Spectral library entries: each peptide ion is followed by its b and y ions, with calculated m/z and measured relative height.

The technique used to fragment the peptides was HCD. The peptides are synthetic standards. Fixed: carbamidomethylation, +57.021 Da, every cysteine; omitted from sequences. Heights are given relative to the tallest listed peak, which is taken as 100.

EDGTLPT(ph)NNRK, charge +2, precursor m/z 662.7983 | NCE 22
403.146 (11) <b4>; 405.187 (9) <y6++>;
417.257 (7) <y3>; 461.729 (5) <y7++>;
512.253 (3) <y8++>; 516.230 (23) <b5>;
531.300 (12) <y4>; 540.763 (79) <y9++>;
589.746 (6) <b10++>; 598.277 (10) <y10++>;
794.297 (6) <b7>; 809.367 (100) <y6>;
922.451 (12) <y7>

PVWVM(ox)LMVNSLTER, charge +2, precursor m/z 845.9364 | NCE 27
175.119 (22) <y1>; 197.128 (56) <b2>;
304.162 (4) <y2>; 383.208 (100) <b3>;
405.209 (20) <y3>; 482.276 (47) <b4>;
518.293 (4) <y4>; 605.325 (24) <y5>;
629.312 (30) <b5>; 654.836 (5) <y11++>;
719.368 (60) <y6>; 742.396 (30) <b6>;
747.876 (29) <y12++>; 818.437 (69) <y7>;
873.436 (19) <b7>; 949.477 (83) <y8>;
972.505 (14) <b8>; 1062.561 (74) <y9>;
1086.547 (5) <b9>; 1209.597 (97) <y10>;
1308.665 (53) <y11>; 1494.744 (28) <y12>

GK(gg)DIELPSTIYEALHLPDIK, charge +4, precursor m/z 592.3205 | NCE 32
147.113 (25) <y1>; 260.197 (100) <y2>;
300.167 (8) <b2>; 329.164 (4) <b5++>;
361.713 (5) <y6++>; 375.224 (4) <y3>;
385.706 (2) <b6++>; 400.220 (2) <y10+++>;
415.194 (20) <b3>; 418.255 (1) <y7++>;
453.774 (4) <y8++>; 472.277 (52) <y4>;
518.295 (5) <y9++>; 528.278 (21) <b4>;
532.959 (37) <y14+++>; 585.361 (23) <y5>;
599.827 (31) <y10++>; 656.369 (17) <y11++>;
657.320 (86) <b5>; 706.893 (16) <y12++>;
722.420 (28) <y6>; 750.409 (31) <y13++>;
770.404 (48) <b6>; 798.935 (47) <y14++>;
835.504 (11) <y7>; 855.477 (3) <y15++>;
906.541 (17) <y8>; 1035.583 (15) <y9>;
1055.537 (2) <b9>; 1198.647 (26) <y10>;
1311.731 (3) <y11>

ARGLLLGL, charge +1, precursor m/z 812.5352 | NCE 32
228.146 (100) <b2>; 285.167 (21) <b3>;
302.207 (21) <y3>; 398.251 (26) <b4>;
415.292 (21) <y4>; 511.335 (42) <b5>;
624.419 (42) <b6>; 681.441 (47) <b7>;
741.498 (11) <y7>

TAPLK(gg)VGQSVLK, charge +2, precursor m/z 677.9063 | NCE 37
147.113 (40) <y1>; 173.092 (20) <b2>;
260.197 (48) <y2>; 270.145 (11) <b3>;
359.265 (9) <y3>; 383.229 (2) <b4>;
446.297 (20) <y4>; 486.795 (14) <y8++>;
543.338 (15) <y9++>; 574.356 (9) <y5>;
591.864 (97) <y10++>; 625.367 (3) <b5>;
627.382 (5) <y11++>; 631.377 (94) <y6>;
730.446 (100) <y7>; 781.457 (2) <b7>;
972.584 (70) <y8>; 1085.668 (29) <y9>;
1182.720 (26) <y10>

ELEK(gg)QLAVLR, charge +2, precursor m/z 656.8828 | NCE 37
175.119 (31) <y1>; 243.134 (10) <b2>;
288.203 (32) <y2>; 387.271 (30) <y3>;
458.309 (65) <y4>; 471.298 (6) <y7++>;
571.393 (79) <y5>; 614.314 (1) <b4>;
699.451 (100) <y6>; 941.589 (39) <y7>;
1070.632 (37) <y8>

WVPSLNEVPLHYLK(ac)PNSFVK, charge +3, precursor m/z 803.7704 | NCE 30
147.113 (7) <y1>; 246.181 (4) <y2>;
286.155 (28) <b2>; 393.250 (1) <y3>;
480.282 (6) <y4>; 569.319 (2) <y9++>;
637.848 (12) <y10++>; 691.377 (41) <y6>;
694.390 (2) <y11++>; 742.917 (34) <y12++>;
792.451 (16) <y13++>; 856.972 (8) <y14++>;
861.483 (13) <y7>; 913.994 (21) <y15++>;
970.536 (21) <y16++>; 974.567 (14) <y8>;
1014.052 (25) <y17++>; 1062.578 (100) <y18++>;
1137.630 (18) <y9>; 1274.689 (7) <y10>;
1484.826 (32) <y12>; 1583.894 (2) <y13>